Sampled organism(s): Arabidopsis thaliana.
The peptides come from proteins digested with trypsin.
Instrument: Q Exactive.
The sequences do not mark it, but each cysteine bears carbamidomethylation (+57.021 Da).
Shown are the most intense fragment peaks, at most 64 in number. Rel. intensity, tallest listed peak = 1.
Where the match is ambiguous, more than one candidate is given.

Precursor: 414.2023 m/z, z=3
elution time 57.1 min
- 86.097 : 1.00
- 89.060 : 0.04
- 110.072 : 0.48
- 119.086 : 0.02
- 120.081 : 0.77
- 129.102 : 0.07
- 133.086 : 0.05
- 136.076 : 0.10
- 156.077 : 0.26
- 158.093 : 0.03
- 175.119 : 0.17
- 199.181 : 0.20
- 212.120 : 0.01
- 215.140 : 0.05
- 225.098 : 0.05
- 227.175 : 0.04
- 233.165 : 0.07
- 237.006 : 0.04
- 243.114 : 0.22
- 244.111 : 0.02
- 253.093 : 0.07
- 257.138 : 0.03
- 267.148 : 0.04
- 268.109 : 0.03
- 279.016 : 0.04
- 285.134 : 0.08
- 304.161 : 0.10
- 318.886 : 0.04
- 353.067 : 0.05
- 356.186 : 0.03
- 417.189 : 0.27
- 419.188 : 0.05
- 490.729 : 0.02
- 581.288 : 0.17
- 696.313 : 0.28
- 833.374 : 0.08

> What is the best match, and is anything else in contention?
LFFHDCFVR
Assignment confidence: 0.99

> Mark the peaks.
86.097 (immonium L/I) | 110.072 (immonium H) | 120.081 (immonium F) | 158.093 (y1-17) | 175.119 (y1) | 225.098 (int HD-28) | 233.165 (a2) | 253.093 (int HD) | 257.138 (int FH-28) | 285.134 (int FH) | 417.189 (y6^2+) | 490.729 (y7^2+) | 581.288 (y4) | 696.313 (y5) | 833.374 (y6)

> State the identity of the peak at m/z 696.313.
What appears at m/z 696.313 is y5, namely the last 5 residues (DCFVR), charge 1+.